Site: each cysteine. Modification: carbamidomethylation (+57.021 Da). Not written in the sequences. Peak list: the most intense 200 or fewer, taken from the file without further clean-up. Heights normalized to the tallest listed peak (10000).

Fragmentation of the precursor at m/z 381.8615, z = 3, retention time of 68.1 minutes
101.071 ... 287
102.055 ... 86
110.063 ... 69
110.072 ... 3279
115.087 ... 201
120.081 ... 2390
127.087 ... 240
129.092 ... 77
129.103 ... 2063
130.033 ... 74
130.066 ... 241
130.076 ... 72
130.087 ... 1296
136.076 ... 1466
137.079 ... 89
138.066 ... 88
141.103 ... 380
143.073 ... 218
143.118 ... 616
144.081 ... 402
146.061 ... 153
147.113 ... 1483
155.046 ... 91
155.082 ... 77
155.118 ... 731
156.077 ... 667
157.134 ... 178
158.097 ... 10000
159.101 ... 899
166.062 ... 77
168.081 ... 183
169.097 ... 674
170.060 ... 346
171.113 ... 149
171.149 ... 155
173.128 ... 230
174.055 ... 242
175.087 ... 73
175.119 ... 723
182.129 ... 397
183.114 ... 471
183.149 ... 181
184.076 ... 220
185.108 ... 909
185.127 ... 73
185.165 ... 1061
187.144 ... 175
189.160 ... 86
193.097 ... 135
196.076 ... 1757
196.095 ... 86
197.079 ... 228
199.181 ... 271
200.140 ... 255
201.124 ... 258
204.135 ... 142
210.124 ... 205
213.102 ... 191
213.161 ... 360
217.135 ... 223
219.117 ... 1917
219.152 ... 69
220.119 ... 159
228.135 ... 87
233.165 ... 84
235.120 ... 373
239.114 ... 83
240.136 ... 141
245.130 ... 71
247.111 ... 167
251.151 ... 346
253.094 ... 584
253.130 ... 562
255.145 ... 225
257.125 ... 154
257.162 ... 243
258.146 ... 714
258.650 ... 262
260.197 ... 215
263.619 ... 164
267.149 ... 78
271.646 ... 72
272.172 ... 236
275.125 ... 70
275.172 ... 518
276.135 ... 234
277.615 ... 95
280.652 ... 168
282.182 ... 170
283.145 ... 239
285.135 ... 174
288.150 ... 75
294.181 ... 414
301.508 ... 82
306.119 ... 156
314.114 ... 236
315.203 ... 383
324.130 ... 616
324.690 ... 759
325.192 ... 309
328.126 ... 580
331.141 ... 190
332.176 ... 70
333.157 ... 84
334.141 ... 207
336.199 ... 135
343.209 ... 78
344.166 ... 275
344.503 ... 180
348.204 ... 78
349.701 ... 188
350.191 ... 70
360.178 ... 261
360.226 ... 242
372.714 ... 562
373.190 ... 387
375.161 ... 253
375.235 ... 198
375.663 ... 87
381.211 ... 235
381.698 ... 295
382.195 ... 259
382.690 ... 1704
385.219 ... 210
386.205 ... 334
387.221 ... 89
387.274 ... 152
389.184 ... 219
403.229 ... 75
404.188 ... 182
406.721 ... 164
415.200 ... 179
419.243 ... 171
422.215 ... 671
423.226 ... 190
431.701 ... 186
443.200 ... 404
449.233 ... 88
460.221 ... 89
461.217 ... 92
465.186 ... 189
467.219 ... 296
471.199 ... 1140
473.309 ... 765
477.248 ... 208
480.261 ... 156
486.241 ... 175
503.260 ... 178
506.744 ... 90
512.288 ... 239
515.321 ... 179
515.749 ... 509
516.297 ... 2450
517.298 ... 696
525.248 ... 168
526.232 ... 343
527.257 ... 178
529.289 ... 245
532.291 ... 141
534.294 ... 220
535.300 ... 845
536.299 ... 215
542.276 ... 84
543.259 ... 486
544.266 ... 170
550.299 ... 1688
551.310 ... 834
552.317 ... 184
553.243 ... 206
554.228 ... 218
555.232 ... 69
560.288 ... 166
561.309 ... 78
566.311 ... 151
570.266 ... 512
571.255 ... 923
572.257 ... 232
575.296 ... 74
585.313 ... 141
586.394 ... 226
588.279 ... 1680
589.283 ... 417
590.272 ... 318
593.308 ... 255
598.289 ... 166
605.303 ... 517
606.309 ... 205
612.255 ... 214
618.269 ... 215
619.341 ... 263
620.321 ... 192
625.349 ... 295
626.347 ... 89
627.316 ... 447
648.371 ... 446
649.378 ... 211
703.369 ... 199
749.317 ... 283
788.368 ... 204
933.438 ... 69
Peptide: LPALHFHHGD
Posterior probability: 50%
Neutral mass: 1142.563 Da
Peak labels: 110.072 -> immonium H, 120.081 -> immonium F, 183.149 -> a2, 282.182 -> b3, 328.126 -> y3, 344.166 -> y9+++, 344.503 -> y9+++ isotope, 375.161 -> y6++, 375.663 -> y6++ isotope, 431.701 -> y7++, 465.186 -> y4, 467.219 -> y8++, 506.744 -> y9-H2O++, 515.749 -> y9++, 612.255 -> y5, 749.317 -> y6, 933.438 -> y8

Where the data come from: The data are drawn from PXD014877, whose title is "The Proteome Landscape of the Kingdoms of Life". Experimental condition: organism: Gallus gallus; fraction: high-pH fraction 7. Proteins were subjected to digestion with trypsin. Instrument: Q Exactive, HCD.